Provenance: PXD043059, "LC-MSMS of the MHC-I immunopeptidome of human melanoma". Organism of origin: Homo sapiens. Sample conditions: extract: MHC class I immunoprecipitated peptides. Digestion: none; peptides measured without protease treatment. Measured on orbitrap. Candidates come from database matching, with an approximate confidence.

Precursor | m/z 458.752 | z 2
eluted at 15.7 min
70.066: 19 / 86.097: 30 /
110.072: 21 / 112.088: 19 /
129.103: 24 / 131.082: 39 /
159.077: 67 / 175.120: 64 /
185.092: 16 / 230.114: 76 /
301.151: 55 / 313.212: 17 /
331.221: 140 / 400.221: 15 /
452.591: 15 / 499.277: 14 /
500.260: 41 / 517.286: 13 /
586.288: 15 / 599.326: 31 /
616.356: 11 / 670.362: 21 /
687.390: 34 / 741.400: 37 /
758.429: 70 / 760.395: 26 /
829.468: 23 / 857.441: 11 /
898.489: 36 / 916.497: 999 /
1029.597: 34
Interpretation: SAAAVADRR - near certain, 99%
Theoretical neutral mass: 915.4886 Da; Protein's organism: Homo sapiens
Peak identities: 112.09 -> R-NH3 immonium; 131.08 -> a2; 159.08 -> b2; 175.12 -> y1; 230.11 -> b3; 301.15 -> b4; 313.21 -> y2-H2O; 331.22 -> y2; 400.22 -> b5; 499.28 -> y4-H2O; 500.26 -> y4-NH3; 517.29 -> y4; 586.29 -> b7; 599.33 -> y5-NH3; 616.36 -> y5; 670.36 -> y6-NH3; 687.39 -> y6; 741.40 -> y7-NH3; 758.43 -> y7; 829.47 -> y8; 916.50 -> prec